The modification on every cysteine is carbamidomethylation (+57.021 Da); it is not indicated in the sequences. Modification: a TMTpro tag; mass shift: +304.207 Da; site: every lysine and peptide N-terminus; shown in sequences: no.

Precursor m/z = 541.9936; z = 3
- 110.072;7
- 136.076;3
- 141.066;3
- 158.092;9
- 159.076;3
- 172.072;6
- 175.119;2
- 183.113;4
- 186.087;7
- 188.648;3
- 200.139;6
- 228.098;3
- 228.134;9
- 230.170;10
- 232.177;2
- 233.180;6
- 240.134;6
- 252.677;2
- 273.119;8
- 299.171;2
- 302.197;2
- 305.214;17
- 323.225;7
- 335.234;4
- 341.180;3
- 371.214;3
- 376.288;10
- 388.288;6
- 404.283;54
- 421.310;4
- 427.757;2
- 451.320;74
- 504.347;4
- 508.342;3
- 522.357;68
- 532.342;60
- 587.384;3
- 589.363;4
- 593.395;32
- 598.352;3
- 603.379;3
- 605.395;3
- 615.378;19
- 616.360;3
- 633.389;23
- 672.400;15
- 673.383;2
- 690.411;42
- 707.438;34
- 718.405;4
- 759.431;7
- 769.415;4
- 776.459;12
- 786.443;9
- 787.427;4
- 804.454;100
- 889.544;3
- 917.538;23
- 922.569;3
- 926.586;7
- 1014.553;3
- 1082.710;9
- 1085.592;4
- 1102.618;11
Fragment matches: y(1) +K at 451.320, y(2) +A at 522.357, y(3) +A at 593.395, y(4) +N at 707.438, b(1) +V at 404.283, b(2) +Q at 532.342, b(3) +T at 633.389, b(4) +G at 690.411, b(5) +N at 804.454, b(6) +I at 917.538, b(8) +NA at 1102.618, b(3)-H2O at 615.378, b(3)-NH3 at 616.360, b(4)-H2O at 672.400, b(4)-NH3 at 673.383, b(5)-H2O at 786.443, b(5)-NH3 at 787.427, b(7)-NH3 at 1014.553, b(8)-NH3 at 1085.592, a(1) at 376.288, a(2) at 504.347, a(3) at 605.395, a(5) at 776.459, a(6) at 889.544, int. TG-H2O at 141.066, int. NA-CO at 158.092, int. TG at 159.076, int. GN at 172.072, int. NA at 186.087, int. NI-CO at 200.139, int. NI at 228.134, int. TGN at 273.119, int. INA at 299.171, cleaved tag at 305.214
Leading candidate: VQTGNINAAK (near certain, 99%)
Formula: C58[13C]14H124N16[15N]4O21 | Monoisotopic mass: 1622.9601 Da | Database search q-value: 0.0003 | Measured neutral mass: 1622.959 Da | Residues the ladder does not order: none

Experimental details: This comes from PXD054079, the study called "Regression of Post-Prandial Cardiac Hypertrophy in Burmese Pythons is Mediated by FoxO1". The material is from Python bivittatus. Experimental condition: material: heart ventricle tissue; mixed: pooled feeding timepoints (TMT multiplex). The peptides come from proteins digested with trypsin. The instrument was Q Exactive HF-X. Peaks come from MaxQuant's processed lists, in which most multiply charged fragments are given as 1+.